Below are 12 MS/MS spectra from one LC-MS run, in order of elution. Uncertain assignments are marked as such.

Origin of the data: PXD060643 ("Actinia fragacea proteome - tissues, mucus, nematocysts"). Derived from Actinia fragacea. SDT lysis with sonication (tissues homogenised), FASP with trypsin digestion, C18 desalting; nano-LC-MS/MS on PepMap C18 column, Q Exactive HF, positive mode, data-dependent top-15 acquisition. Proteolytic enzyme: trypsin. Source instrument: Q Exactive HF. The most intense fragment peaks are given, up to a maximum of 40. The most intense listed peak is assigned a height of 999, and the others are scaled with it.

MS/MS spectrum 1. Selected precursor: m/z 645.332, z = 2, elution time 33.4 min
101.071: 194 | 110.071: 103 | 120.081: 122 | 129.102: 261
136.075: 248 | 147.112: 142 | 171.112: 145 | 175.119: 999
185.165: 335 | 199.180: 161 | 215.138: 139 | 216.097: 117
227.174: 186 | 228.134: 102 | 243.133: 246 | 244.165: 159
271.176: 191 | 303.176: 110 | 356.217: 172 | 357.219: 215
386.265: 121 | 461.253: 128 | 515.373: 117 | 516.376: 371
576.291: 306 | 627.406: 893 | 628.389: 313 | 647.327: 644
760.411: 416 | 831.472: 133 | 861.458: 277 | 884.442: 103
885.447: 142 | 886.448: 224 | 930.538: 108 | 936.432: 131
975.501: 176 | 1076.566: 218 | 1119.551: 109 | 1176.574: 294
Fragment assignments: 175.119 [y1] | 647.327 [y5] | 760.411 [y6] | 576.291 [y4] | 1176.574 [y11] | 861.458 [y7] | 101.071 [immonium Q] | 975.501 [y8] | 171.112 [b2] | 303.176 [y2] | 1119.551 [y10] | 228.134 [b3]
Likeliest peptide: IGGSNTLAC[+57.0215]IQR
Confidence: firm
Source protein: Succinate dehydrogenase [ubiquinone] iron-sulfur subunit, mitochondrial (LOC116303256, A0A6P8IP57) | Observed mass: 1288.649 Da

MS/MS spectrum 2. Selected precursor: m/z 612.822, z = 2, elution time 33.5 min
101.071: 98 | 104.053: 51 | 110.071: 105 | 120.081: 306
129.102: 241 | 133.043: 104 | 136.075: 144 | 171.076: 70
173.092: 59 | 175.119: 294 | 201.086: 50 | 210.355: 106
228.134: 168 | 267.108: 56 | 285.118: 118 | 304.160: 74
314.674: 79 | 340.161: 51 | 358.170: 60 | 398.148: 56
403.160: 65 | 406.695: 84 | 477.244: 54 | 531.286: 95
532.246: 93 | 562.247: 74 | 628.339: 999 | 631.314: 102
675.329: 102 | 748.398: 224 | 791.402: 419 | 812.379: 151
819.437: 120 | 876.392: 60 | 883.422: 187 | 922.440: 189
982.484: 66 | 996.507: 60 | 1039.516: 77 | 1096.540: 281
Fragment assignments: 120.081 [immonium F] | 175.119 [y1] | 1096.540 [y10] | 748.398 [y6] | 136.075 [immonium Y] | 819.437 [y7] | 1039.516 [y9] | 477.244 [b5]
Likeliest peptide: KGGYAPVE[+14.0157]FSR
Confidence: good
Source protein: NADH dehydrogenase [ubiquinone] 1 alpha subcomplex subunit 13 (LOC116300563, A0A6P8IF53) | Observed mass: 1223.629 Da
Another precursor seems to contribute: AGVLAHLEEER, 2+, precursor 612.32. Ions: 228.134 [b3] | 304.160 [y2] | 562.247 [y4] | 675.329 [y5] | 883.422 [y7] | 996.507 [y8]

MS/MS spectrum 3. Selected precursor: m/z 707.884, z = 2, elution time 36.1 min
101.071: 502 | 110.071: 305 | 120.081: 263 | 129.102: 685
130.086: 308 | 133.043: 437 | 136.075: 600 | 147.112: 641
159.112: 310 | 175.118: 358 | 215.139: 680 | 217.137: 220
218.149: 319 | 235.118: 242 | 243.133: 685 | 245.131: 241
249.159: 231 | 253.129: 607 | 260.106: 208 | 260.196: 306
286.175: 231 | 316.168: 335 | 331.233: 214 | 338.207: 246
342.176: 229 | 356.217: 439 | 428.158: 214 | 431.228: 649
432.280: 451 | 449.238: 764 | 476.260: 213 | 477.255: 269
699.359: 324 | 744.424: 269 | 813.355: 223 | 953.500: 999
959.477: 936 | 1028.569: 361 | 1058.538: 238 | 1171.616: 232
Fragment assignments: 959.477 [y9] | 243.133 [b2] | 129.102 [y1-H2O] | 215.139 [a2] | 147.112 [y1] | 101.071 [immonium Q] | 356.217 [b3] | 218.149 [y2] | 130.086 [y1-NH3] | 338.207 [b3-H2O] | 1058.538 [y10]
Likeliest peptide: EILVAQNEAVEAK with an M+1 precursor
Confidence: good
Source protein: Centrosomal protein of 290 kDa-like (LOC116302632, A0A6P8IMQ0) | Observed mass: 1413.753 Da (M+1 peak)

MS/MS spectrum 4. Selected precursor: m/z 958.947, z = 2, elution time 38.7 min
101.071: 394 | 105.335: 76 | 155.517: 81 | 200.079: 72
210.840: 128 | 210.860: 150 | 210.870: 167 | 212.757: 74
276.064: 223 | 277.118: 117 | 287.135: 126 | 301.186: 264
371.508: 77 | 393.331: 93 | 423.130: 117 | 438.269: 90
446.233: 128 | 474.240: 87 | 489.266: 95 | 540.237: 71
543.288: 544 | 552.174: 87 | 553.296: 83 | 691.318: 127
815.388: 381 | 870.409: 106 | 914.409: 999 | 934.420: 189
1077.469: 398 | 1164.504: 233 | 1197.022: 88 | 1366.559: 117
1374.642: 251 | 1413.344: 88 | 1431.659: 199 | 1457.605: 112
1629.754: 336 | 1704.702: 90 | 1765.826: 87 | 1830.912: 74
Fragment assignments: 914.409 [y8] | 543.288 [y5] | 1077.469 [y9] | 101.071 [immonium Q] | 815.388 [y15++] | 1629.754 [y15] | 1374.642 [y12] | 1164.504 [y10] | 1431.659 [y13] | 446.233 [y4] | 287.135 [b3] | 870.409 [y16-H2O++] | 553.296 [PTGPLS internal]
Likeliest peptide: SAQPTGPLSYPC[+57.0215]NPPSSR with an M+1 precursor
Confidence: good
Source protein: Forkhead box protein L2 (LOC116298773, A0A6P8IC08) | Observed mass: 1915.879 Da (M+1 peak)

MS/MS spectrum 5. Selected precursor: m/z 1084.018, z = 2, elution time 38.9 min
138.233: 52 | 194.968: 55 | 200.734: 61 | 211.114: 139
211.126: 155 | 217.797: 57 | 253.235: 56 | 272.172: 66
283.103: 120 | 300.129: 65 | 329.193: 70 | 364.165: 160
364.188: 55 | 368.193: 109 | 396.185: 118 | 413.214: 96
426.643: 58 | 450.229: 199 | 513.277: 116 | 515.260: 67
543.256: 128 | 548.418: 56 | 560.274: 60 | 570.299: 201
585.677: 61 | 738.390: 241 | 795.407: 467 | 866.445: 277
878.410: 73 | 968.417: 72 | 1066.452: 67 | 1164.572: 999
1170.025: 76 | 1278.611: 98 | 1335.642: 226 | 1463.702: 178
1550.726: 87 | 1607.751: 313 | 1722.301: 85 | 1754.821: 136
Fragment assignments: 1164.572 [y13] | 795.407 [y9] | 1607.751 [y18] | 866.445 [y10] | 738.390 [y8] | 1335.642 [y15] | 570.299 [y6] | 1463.702 [y16] | 1754.821 [y19] | 543.256 [b6-NH3] | 283.103 [b4-NH3] | 396.185 [b5-NH3] | 513.277 [y5] | 1278.611 [y14] | 413.214 [b5] | 1550.726 [y17] | 329.193 [y3] | 272.172 [y2] | 300.129 [b4]
Likeliest peptide: GNAGLFGSQGNP[+15.9949]GQAGPAGPSGPR
Confidence: fair
Observed mass: 2166.021 Da

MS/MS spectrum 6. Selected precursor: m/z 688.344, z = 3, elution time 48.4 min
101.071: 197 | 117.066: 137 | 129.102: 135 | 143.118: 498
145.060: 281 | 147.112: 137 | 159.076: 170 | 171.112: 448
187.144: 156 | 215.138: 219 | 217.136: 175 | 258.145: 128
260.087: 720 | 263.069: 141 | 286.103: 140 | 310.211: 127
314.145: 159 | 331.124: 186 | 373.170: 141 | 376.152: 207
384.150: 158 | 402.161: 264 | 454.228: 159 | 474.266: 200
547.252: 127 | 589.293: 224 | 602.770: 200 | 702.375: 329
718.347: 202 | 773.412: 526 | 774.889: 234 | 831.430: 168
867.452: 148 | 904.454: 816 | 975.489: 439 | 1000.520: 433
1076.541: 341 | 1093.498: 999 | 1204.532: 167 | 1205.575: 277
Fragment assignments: no ion series assigned
Likeliest peptide: unidentified
Observed mass: 2062.010 Da

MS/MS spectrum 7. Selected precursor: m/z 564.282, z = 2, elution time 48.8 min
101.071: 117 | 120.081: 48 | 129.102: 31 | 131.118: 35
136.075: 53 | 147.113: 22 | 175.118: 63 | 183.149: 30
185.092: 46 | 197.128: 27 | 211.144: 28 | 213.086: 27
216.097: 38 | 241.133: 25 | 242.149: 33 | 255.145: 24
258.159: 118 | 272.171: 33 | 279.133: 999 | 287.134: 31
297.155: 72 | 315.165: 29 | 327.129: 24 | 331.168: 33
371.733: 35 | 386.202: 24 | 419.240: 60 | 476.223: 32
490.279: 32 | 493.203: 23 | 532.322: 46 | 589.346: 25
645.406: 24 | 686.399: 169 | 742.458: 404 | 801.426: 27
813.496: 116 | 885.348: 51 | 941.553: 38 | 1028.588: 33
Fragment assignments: 686.399 [y6] | 175.118 [y1] | 419.240 [y3] | 185.092 [a2] | 490.279 [y4] | 801.426 [y7] | 213.086 [b2] | 589.346 [y5] | 327.129 [b3]
Likeliest peptide: DPNDPVAMLR
Confidence: firm
Source protein: Myosin heavy chain, striated muscle-like isoform X1 (LOC116299520, A0A6P8IE54) | Observed mass: 1126.549 Da

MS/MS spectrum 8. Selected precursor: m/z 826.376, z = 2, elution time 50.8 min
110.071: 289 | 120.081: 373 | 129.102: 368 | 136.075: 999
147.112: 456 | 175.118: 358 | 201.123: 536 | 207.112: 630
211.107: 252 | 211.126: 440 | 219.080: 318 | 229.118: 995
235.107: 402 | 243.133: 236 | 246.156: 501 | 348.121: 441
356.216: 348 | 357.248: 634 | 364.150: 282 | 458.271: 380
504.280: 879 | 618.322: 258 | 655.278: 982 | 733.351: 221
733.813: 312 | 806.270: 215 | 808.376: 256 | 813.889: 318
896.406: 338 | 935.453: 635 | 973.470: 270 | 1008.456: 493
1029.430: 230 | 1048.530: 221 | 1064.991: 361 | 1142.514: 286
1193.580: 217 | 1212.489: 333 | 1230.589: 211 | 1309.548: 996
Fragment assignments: 136.075 [immonium Y] | 1309.548 [y11] | 229.118 [b2] | 655.278 [y11++] | 504.280 [y4] | 201.123 [a2] | 147.112 [y1] | 120.081 [immonium F] | 129.102 [y1-H2O] | 1212.489 [y10] | 618.322 [y5] | 211.107 [b2-H2O] | 733.351 [y6]
Likeliest peptide: EVIPGC[+57.0215]FDDNPPYK with an M+1 precursor
Confidence: firm
Source protein: Sushi, von Willebrand factor type A, EGF and pentraxin domain-containing protein 1-like (LOC116305052, A0A6P8IXJ0) | Observed mass: 1650.737 Da (M+1 peak)

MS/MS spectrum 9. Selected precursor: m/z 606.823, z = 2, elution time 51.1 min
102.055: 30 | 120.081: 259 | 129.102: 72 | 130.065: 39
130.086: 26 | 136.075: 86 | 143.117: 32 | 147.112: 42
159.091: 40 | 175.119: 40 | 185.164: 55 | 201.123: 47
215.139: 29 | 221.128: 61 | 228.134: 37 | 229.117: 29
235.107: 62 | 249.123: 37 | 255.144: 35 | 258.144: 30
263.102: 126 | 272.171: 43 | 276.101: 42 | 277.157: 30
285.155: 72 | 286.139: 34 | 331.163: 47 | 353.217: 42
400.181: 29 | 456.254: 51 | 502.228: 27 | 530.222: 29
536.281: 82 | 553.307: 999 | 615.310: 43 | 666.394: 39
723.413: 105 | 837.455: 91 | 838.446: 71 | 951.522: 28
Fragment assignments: 553.307 [y5] | 120.081 [immonium F] | 263.102 [b2] | 723.413 [y7] | 837.455 [y8] | 536.281 [y5-NH3] | 285.155 [LNG internal] | 235.107 [a2] | 456.254 [y4] | 201.123 [DL-CO internal] | 272.171 [y2] | 175.119 [y1] | 666.394 [y6] | 228.134 [LN internal] | 255.144 [y2-NH3] | 277.157 [y5++] | 229.117 [DL internal] | 530.222 [b5-NH3] | 400.181 [DLNG internal]
Likeliest peptide: FDLNGIPP[+15.9949]APR
Confidence: fair
Observed mass: 1211.631 Da

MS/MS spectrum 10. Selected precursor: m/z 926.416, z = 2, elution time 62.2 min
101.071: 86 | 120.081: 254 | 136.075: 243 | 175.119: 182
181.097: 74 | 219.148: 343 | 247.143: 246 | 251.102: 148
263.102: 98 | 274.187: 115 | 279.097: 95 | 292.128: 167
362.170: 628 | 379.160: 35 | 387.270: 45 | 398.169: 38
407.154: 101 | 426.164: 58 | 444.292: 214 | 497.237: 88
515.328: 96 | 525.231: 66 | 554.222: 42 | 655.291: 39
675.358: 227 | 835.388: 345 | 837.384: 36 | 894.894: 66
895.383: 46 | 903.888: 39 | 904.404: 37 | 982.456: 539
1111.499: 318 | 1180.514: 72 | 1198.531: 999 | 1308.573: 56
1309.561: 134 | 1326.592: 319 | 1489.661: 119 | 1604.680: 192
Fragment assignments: 1198.531 [y10] | 362.170 [b3] | 982.456 [y8] | 835.388 [y7] | 219.148 [a2] | 1326.592 [y11] | 1111.499 [y9] | 120.081 [immonium F] | 247.143 [b2] | 136.075 [immonium Y] | 675.358 [y6] | 444.292 [y4] | 1604.680 [y13] | 175.119 [y1] | 292.128 [YQ internal] | 251.102 [DY-CO internal] | 1309.561 [y11-NH3] | 1489.661 [y12] | 274.187 [y2] | 407.154 [DYQ internal] | 263.102 [FD internal] | 515.328 [y5] | 279.097 [DY internal] | 497.237 [a4] | 101.071 [immonium Q] | 1180.514 [y10-H2O] | 525.231 [b4] | 426.164 [FDY internal] | 1308.573 [y11-H2O] | 387.270 [y3] | 554.222 [FDYQ internal] | 655.291 [y11-NH3++] | 379.160 [YQS internal]
Likeliest peptide: VFDYQSEFC[+57.0215]C[+57.0215]AGIVR with an M+1 precursor
Confidence: firm
Source protein: Galaxin-like (LOC116287648, A0A6P8H1B7) | Observed mass: 1850.817 Da (M+1 peak)

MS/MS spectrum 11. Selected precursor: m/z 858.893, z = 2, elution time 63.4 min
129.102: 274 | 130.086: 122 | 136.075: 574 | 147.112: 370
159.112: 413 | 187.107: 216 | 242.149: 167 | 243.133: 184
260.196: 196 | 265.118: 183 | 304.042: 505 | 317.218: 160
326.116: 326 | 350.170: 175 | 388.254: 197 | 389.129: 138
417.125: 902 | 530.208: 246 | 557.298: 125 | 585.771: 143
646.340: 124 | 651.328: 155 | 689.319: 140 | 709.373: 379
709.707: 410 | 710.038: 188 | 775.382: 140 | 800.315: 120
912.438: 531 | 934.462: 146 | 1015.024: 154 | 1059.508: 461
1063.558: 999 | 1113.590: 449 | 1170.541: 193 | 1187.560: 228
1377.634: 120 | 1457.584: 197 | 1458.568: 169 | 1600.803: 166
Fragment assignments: 417.125 [b3] | 912.438 [y8] | 304.042 [b2] | 1059.508 [y9] | 147.112 [y1] | 129.102 [y1-H2O] | 530.208 [b4] | 1187.560 [y10] | 388.254 [y4] | 1457.584 [b12] | 260.196 [y2] | 1170.541 [y10-NH3] | 242.149 [LQ internal] | 317.218 [y3] | 585.771 [y10-NH3++] | 775.382 [y7] | 389.129 [a3] | 646.340 [y6] | 130.086 [y1-NH3]
Likeliest peptide: C[+39.9949]C[+57.0215]LLQFHEEEAGLK
Confidence: good
Source protein: Gelsolin-like protein 2 (LOC116299201, A0A6P8I6U1) | Observed mass: 1715.771 Da

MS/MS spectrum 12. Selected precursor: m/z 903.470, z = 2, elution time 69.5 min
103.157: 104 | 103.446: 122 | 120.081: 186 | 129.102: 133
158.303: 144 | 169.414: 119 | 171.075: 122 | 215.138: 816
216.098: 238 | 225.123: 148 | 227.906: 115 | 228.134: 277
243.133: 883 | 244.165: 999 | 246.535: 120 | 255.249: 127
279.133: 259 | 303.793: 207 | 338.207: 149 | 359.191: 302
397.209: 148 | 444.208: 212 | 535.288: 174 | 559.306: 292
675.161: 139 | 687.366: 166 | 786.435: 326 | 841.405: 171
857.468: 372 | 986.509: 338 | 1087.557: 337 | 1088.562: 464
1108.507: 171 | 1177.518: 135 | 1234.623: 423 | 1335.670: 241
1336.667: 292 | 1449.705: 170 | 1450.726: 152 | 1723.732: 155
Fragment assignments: 244.165 [y2] | 243.133 [b2] | 215.138 [a2] | 1088.562 [y10 iso1] | 1234.623 [y11] | 857.468 [y8] | 986.509 [y9] | 1087.557 [y10] | 786.435 [y7] | 359.191 [y3] | 1336.667 [y12 iso1] | 559.306 [y5] | 228.134 [IN internal] | 1335.670 [y12] | 216.098 [NT internal] | 444.208 [QTVD internal] | 120.081 [immonium F] | 1449.705 [y13] | 687.366 [y6] | 338.207 [b3-H2O] | 225.123 [b2-H2O] | 129.102 [y1-H2O]
Likeliest peptide: EIINTFTEAVQTVDPK with an M+1 precursor
Confidence: firm
Source protein: Pre-mRNA-splicing factor SYF1-like (LOC116304949, A0A6P8IXF7) | Observed mass: 1804.925 Da (M+1 peak)